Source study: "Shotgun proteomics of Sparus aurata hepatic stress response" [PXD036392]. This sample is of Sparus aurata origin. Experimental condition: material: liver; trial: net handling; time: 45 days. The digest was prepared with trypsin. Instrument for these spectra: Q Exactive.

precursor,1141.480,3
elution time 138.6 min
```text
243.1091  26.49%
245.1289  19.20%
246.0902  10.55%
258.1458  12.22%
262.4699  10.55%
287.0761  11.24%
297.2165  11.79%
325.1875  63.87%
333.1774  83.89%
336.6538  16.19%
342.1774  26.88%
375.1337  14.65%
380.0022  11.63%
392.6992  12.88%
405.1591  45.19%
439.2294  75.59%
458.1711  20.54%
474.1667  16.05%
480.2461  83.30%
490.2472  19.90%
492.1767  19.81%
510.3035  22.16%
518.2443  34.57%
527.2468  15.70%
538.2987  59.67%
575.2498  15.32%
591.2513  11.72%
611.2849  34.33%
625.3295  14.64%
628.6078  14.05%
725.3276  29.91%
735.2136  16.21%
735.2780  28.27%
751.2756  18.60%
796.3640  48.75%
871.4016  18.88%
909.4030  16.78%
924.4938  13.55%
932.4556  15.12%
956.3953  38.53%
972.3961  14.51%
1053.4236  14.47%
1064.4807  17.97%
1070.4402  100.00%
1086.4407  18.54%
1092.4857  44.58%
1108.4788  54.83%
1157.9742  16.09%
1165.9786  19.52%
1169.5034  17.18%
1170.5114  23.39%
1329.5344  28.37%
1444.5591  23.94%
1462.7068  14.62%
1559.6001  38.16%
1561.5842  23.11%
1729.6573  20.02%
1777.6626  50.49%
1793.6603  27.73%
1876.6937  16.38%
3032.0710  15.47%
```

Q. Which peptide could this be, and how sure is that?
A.
1. TGAM(ox)DVC(cam)PFIPVQNVSMDDC(cam)VNC(cam)ANMFGEK [0.95]

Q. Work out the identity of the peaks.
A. 243.1091 [internal QN]; 245.1289 [internal PF]; 246.0902 [internal NM]; 258.1458 [y2-H2O]; 325.1875 [internal PVQ]; 333.1774 [y3]; 342.1774 [internal VQN]; 375.1337 [internal DVC(cam)]; 405.1591 [internal C(cam)PF]; 439.2294 [internal PVQN]; 474.1667 [b5-H2O]; 480.2461 [y4]; 492.1767 [b5]; 518.2443 [internal C(cam)PFI]; 527.2468 [b6-CH4SO]; 538.2987 [internal PVQNV]; 591.2513 [b6]; 611.2849 [y5]; 625.3295 [internal PVQNVS]; 725.3276 [y6]; 751.2756 [b7]; 796.3640 [y7]; 956.3953 [y8]; 1053.4236 [y9-NH3]; 1070.4402 [y9]; 1108.4788 [b10]; 1157.9742 [y20++]; 1169.5034 [y10]; 1170.5114 [y10 iso1]; 1329.5344 [y11]; 1444.5591 [y12]; 1559.6001 [y13]; 1777.6626 [y15]